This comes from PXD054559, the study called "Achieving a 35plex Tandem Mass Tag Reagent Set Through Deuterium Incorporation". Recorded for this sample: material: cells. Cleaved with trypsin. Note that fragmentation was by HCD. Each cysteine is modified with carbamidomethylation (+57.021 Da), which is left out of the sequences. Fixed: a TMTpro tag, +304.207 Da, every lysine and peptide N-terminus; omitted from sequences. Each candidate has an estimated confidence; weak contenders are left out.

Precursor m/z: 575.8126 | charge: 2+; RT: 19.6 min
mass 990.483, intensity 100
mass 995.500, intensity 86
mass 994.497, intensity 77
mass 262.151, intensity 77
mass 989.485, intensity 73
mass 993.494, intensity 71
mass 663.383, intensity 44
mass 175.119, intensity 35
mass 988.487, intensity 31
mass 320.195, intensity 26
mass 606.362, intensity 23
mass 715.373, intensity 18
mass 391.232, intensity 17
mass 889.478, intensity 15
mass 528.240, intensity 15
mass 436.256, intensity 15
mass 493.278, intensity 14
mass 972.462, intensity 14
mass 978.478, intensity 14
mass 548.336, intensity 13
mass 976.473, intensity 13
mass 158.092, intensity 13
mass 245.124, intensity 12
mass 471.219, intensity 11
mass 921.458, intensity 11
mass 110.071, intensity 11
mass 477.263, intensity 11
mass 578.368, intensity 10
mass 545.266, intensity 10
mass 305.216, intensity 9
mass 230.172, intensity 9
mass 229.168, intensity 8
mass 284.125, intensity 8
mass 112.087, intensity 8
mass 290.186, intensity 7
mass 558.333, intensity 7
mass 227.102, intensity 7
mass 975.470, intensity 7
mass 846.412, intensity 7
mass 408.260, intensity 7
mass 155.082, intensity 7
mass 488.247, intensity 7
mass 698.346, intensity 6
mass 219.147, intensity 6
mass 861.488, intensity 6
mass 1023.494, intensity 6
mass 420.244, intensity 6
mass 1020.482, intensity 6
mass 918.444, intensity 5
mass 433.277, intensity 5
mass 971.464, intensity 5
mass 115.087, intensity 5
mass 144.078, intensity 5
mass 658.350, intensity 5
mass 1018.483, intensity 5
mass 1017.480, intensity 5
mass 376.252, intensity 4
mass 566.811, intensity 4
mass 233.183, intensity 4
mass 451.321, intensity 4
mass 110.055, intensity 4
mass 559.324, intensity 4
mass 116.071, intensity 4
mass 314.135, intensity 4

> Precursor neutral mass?
1149.611 Da, calculated as (m/z − 1.00728) × 2.

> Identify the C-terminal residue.
Arginine, written R.

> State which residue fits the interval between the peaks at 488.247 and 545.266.
The spacing comes out at 57.019. That corresponds to glycine (G), residue mass 57.021.

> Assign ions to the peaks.
  175.119 y1
  262.151 y2
  488.247 y4
  545.266 y5
  658.350 y6
  715.373 y7
  436.256 b1
  493.278 b2
  606.362 b3
  663.383 b4
  889.478 b6
  158.092 y1-NH3
  245.124 y2-NH3
  471.219 y4-NH3
  528.240 y5-NH3
  698.346 y7-NH3
  408.260 a1
  578.368 a3
  861.488 a6
  566.811 p-H2O^2
  284.125 internal GPE
  314.135 internal PES
  112.087 imm. R-NH3
  305.216 whole tag

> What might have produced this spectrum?
* MGLGPESR, probability 99%

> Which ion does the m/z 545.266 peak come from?
The annotation at m/z 545.266 is y5, which stands for the last 5 residues (GPESR), charge 1+.

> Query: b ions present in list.
b1, b2, b3, b4 and b6.

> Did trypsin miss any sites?
No site was missed.

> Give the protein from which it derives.
Large ribosomal subunit protein bL17m (MRPL17, Q9NRX2), residues 18 to 25.